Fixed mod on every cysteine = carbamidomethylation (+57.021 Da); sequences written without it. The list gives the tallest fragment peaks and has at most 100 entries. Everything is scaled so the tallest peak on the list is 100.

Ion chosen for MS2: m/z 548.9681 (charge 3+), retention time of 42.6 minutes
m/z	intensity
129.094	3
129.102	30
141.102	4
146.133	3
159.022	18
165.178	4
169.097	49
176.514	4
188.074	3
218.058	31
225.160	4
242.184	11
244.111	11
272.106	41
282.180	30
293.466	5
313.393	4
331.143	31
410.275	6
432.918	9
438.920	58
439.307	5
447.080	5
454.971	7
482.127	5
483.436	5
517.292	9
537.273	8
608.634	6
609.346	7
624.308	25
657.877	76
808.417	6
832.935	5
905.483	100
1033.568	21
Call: CGIPAIKPALSFSQR [0.99]
Modifications: only the fixed ones | Calculated monoisotopic mass: 1643.8817 Da | Explained intensity: 73% | Bonds covered: 8 of 14 | Source protein: Chymotrypsin-like protease CTRL-1 (CTRL, P40313) | Location: 19-33 | Precursor neutral mass: 1643.882 Da | Order not fixed by the main ion series: C1-G2, A5-I6, A9-L10, F12-R15
Identified fragments:
y(4) 537.273
y(5) 624.308
y(7) 808.417
y(8) 905.483
y(9) 1033.568
y(9)++ 517.292
y(11)++ 609.346
y(12)++ 657.877
y(12)+++ 438.920
b(2) 218.058
b(3) 331.143
PA-CO internal 141.102
PA internal 169.097
IK internal 242.184
IPA internal 282.180
PAIK internal 410.275

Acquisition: Sample from Homo sapiens. MS/MS fragmentation: HCD.